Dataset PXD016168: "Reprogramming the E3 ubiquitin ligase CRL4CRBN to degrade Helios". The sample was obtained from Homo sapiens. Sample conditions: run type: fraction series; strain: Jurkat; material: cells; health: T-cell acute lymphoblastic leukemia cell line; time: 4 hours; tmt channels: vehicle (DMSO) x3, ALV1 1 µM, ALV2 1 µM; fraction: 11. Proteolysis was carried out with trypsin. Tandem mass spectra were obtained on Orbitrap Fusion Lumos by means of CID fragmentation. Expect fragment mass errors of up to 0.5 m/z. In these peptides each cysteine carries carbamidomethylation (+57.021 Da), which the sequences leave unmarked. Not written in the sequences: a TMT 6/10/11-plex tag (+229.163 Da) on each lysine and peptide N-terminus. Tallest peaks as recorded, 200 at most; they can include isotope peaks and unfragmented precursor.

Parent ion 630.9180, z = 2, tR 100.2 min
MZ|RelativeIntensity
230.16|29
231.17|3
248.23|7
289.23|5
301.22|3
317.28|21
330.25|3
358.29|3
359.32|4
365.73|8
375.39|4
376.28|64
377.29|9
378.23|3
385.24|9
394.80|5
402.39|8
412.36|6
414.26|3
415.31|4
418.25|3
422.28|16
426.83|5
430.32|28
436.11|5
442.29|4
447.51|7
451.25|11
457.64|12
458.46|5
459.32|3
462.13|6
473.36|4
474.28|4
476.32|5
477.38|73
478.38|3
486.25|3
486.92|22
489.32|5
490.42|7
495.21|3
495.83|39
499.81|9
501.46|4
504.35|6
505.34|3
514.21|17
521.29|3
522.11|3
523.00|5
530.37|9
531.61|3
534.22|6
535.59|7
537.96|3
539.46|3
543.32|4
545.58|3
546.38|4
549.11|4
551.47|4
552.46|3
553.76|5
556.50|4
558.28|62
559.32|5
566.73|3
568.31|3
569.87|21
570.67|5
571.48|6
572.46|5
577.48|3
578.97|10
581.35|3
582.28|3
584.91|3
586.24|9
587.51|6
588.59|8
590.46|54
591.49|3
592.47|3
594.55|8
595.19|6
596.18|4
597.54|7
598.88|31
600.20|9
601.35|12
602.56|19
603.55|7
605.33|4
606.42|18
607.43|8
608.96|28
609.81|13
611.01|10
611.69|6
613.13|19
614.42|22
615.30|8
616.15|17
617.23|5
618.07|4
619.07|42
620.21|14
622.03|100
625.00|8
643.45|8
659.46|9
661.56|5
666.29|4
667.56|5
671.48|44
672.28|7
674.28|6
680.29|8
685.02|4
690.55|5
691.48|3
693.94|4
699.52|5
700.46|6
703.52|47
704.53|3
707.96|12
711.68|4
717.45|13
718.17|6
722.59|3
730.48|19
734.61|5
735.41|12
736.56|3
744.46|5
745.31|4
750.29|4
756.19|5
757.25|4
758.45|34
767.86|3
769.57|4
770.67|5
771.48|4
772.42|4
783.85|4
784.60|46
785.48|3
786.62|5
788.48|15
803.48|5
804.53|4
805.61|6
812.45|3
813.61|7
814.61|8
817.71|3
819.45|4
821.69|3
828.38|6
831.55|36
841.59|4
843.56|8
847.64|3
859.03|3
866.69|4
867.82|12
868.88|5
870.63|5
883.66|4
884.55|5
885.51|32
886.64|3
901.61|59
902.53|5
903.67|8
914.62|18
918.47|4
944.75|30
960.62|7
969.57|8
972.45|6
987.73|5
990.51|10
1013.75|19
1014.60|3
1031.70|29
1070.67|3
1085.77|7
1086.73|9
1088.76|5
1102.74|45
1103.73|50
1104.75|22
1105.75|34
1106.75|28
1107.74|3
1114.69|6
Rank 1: SLQLLTK [toss-up, 50%] / SLQLITK [toss-up, 50%]
These differ only by I and L, which have the same mass.
Ions assigned, assuming the first: 289.23 a1+, 317.28 b1+, 376.28 y1+, 377.29 y1+ 13C, 430.32 b2+, 477.38 y2+, 478.38 y2+ 13C, 530.37 a3+, 558.28 b3+, 559.32 b3+ 13C, 590.46 y3+, 591.49 y3+ 13C, 622.03 p-H2O++, 643.45 a4+, 671.48 b4+, 672.28 b4+ 13C, 703.52 y4+, 704.53 y4+ 13C, 784.60 b5+, 785.48 b5+ 13C, 813.61 y5-H2O+, 831.55 y5+, 885.51 b6+, 886.64 b6+ 13C, 944.75 y6+